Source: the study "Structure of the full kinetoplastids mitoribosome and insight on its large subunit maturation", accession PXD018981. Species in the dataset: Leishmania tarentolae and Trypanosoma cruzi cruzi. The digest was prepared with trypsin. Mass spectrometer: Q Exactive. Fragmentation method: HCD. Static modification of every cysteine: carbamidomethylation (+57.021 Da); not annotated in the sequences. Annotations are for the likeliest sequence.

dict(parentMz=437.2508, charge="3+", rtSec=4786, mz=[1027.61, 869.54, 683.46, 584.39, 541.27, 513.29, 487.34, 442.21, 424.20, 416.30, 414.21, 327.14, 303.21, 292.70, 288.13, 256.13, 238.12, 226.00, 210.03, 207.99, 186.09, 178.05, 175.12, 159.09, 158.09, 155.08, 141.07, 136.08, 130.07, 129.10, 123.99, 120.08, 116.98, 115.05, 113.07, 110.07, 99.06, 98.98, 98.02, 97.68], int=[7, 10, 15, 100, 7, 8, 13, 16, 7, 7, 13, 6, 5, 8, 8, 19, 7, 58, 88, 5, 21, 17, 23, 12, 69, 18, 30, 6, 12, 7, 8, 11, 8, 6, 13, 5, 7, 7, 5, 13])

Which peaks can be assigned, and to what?
584.39 -> y5, 158.09 -> a2, 175.12 -> y1, 186.09 -> b2, 256.13 -> internal-PGT, 155.08 -> internal-PG, 442.21 -> internal-PGTW, 683.46 -> y6, 487.34 -> y4, 159.09 -> imm. W, 869.54 -> y7, 292.70 -> y5^2, 288.13 -> internal-TW, 416.30 -> y3, 238.12 -> internal-PGT-H2O, 541.27 -> internal-PGTWV, 1027.61 -> y9, 303.21 -> y2

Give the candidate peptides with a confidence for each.
1. NAPGTWVPALKR (very high)

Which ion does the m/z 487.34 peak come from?
It is y4 at m/z 487.34: the last 4 residues (ALKR), charge 1+.